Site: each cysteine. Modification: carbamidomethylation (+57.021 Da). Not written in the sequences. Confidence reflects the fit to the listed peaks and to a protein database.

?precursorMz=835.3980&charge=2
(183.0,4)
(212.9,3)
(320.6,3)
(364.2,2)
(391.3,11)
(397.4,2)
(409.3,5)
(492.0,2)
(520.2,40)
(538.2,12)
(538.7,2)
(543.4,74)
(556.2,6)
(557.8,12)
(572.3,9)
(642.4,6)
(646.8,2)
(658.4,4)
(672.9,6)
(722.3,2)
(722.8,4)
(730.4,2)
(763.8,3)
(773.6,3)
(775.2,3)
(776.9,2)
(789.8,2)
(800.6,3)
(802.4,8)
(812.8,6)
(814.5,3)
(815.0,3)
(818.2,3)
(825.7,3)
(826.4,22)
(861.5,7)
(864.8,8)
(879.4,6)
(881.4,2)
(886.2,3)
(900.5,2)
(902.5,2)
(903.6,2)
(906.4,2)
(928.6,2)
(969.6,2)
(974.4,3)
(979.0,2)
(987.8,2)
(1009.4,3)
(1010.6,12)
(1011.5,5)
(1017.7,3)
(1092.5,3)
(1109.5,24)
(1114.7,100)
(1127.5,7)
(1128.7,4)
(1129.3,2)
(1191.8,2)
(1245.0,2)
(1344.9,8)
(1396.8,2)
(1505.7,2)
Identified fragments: 543.4 = y4, 642.4 = y5, 773.6 = y6, 902.5 = y7, 1017.7 = y8, 1114.7 = y9, 557.8 = y9^2, 672.9 = y11^2, 1127.5 = b10, 409.3 = b4-18, 538.2 = b5-18, 879.4 = b8-18, 1010.6 = b9-18, 1109.5 = b10-18, 1505.7 = b13-18, 826.4 = precursor-18^2, 1011.5 = b9-18 M+1
Interpretation: EPVTEPDEMVPLWK, probability 99%
Modified residues: none
Elemental formula: C76H116N16O24S
Mass error: -15.2 ppm
Intensity explained: 60%
Bonds covered: 7 of 13
Measured neutral mass: 1668.781 Da

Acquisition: This sample is of Desulfosarcina variabilis str. Montpellier origin. Cell pellets lysed in urea/thiourea, reduced, alkylated, trypsin digested in solution; nanoLC 240-min gradient, captive spray, amaZon speed ETD ion trap, positive mode, top 20 MS/MS. Enzyme: trypsin. Measured on Bruker Daltonics amaZon series. The fragment scans are low resolution (about ±0.5 m/z).